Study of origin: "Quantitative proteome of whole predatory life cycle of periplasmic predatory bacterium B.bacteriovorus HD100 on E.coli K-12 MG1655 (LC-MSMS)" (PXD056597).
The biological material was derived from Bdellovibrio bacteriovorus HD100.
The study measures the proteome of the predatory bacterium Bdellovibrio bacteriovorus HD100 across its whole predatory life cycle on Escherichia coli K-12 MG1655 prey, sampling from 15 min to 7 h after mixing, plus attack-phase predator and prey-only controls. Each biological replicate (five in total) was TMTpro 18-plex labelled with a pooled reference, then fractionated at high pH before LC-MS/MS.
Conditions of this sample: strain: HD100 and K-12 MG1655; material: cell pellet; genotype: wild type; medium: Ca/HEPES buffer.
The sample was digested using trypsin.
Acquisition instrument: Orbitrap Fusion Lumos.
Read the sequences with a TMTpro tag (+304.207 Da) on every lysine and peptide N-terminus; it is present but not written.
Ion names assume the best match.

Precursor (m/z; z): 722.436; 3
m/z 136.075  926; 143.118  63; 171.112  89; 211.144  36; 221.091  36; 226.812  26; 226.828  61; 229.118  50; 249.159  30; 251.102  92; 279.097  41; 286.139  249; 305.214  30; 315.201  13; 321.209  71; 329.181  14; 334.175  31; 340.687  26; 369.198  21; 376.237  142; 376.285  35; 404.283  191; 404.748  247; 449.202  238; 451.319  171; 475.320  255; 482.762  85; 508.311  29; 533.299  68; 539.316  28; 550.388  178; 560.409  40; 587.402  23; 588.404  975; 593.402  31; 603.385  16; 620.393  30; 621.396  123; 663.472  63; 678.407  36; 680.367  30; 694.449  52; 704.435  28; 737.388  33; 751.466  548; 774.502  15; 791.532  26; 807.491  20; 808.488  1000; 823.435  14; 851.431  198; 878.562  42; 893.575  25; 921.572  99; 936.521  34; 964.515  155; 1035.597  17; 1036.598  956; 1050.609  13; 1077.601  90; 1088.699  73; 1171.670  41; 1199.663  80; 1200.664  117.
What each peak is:
451.32  y1
550.39  y2
663.47  y3
791.53  y4
878.56  y5
1088.70  y7
533.30  b2
680.37  b3
737.39  b4
851.43  b5
964.52  b6
1077.60  b7
774.50  y4-NH3
808.49  y12-NH3++
823.44  a5
936.52  a6
329.18  internal LSQ
539.32  internal PLSQL
305.21  intact tag
Likeliest peptide: NNFGNLIPLSQLVK
Estimated confidence: confident
Close rivals: -
Mods: only the fixed ones
Molecular formula: C87[13C]14H167N21[15N]4O26
Theoretical neutral mass: 2164.2865 Da
Cleavages seen: 11 of 13
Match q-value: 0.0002
Precursor neutral mass: 2164.286 Da
Order taken from the database: N1-N2, P8-L9